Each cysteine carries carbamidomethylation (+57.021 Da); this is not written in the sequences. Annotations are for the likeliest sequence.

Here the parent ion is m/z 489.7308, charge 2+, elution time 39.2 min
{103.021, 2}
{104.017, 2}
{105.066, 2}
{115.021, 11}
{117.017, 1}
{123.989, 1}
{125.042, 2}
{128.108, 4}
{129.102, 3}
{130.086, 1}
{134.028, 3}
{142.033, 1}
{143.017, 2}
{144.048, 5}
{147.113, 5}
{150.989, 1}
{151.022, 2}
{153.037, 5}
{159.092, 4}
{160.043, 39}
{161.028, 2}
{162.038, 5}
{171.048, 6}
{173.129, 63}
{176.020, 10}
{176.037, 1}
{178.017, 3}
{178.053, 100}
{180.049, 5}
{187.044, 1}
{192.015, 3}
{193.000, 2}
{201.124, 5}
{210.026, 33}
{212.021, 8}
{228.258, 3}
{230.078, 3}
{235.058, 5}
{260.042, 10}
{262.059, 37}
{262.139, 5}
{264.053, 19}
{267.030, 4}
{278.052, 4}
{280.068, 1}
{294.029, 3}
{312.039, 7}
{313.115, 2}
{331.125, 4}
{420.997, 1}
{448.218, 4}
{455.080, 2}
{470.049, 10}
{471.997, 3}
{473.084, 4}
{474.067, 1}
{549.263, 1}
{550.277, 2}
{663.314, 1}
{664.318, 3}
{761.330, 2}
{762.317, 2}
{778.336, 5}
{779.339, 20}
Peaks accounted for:
m/z 129.102: y1-H2O
m/z 130.086: y1-NH3
m/z 147.113: y1
m/z 159.092: imm W
m/z 173.129: a2
m/z 201.124: b2
m/z 262.139: y2
m/z 448.218: y3
m/z 549.263: y4
m/z 663.314: y5
m/z 778.336: y6
First choice: SIDNTWDK
Probability correct: 0.90
Not ruled out: none
Molecular formula: C42H63N11O16
Monoisotopic mass: 977.4454 Da
Precursor mass error: +1.7 ppm
Bonds covered: 6 of 7
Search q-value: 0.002
Protein match: Transferrin (DBV15_00836, A0A4S2KKH7)

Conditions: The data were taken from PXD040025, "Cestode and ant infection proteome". organism=Temnothorax nylanderi. Proteolysis was carried out with trypsin. Spectra were recorded on Q Exactive HF using HCD fragmentation.